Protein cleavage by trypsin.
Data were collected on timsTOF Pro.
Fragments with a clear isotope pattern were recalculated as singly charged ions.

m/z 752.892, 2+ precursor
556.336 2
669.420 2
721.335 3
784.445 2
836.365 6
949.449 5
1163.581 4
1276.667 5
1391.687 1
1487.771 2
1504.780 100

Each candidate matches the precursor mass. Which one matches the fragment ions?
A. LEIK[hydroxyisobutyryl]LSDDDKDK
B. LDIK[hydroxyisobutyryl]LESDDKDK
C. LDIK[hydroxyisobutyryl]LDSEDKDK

C

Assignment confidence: highly likely
Peak annotations:
b4: 556.336
b5: 669.420
y6: 721.335
b6: 784.445
y7: 836.365
y8: 949.449
y9: 1163.581
y10: 1276.667
y11: 1391.687
p: 1504.780